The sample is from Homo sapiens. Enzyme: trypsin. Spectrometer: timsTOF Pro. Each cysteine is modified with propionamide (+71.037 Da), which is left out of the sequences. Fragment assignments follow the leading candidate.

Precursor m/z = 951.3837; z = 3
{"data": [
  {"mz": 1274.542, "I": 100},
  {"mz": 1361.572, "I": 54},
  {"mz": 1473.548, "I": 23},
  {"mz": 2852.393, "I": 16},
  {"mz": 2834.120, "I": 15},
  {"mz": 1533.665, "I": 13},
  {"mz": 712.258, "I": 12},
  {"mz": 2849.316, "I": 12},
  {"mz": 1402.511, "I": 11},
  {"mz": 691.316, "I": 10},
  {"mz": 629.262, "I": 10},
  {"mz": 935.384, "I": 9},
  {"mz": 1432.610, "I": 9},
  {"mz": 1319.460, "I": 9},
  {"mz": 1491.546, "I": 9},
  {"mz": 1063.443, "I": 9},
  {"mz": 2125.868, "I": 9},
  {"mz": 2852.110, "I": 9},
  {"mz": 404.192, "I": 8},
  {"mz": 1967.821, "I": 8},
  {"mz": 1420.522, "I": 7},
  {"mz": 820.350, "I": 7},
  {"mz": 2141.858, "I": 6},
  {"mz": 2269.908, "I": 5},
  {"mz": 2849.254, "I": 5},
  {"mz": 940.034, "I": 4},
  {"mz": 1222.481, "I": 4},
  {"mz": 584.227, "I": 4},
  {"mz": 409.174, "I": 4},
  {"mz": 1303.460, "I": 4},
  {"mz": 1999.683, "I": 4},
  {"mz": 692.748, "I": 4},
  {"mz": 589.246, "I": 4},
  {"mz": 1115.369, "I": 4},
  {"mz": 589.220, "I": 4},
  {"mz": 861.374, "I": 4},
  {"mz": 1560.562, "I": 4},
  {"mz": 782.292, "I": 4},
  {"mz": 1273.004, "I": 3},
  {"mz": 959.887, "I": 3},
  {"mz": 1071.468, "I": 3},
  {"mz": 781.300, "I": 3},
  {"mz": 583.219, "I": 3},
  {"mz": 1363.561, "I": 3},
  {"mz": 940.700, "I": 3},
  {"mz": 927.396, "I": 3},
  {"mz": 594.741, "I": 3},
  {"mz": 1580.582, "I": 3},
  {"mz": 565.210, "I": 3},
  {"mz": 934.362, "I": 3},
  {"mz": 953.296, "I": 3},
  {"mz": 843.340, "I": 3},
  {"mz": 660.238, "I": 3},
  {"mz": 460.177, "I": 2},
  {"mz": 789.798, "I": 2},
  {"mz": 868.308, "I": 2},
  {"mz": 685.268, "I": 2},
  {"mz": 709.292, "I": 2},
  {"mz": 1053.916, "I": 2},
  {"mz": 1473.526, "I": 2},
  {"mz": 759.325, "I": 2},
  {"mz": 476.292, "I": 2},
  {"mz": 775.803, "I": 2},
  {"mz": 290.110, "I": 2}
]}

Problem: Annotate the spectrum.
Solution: 1274.54 -> y10 | 1361.57 -> y11 | 1473.55 -> b13-H2O | 1533.67 -> y13 | 712.26 -> b6 | 1402.51 -> b12-H2O | 691.32 -> y5 | 629.26 -> y10-NH3++ | 935.38 -> y7 | 1432.61 -> y12 | 1319.46 -> b11 | 1491.55 -> b13 | 1063.44 -> y8 | 2852.11 -> precursor | 404.19 -> y3 | 1420.52 -> b12 | 820.35 -> y6 | 2269.91 -> y19 | 1222.48 -> y20++ | 584.23 -> int. PNQDE | 409.17 -> b4 | 589.25 -> y9++ | 1115.37 -> b9 | 1560.56 -> b14-H2O | 1273.00 -> y21++ | 583.22 -> b5 | 565.21 -> b5-H2O | 868.31 -> b7-H2O | 290.11 -> b3-H2O

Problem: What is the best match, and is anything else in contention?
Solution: GSYTCECNDGFTASPNQDECLDNR (high)

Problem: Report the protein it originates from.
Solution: Fibrillin-1 (FBN1, P35555), residues 2312 to 2335.

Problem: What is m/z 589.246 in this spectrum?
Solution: The ion y9++ accounts for m/z 589.246: the last 9 residues (NQDECLDNR), charge 2+.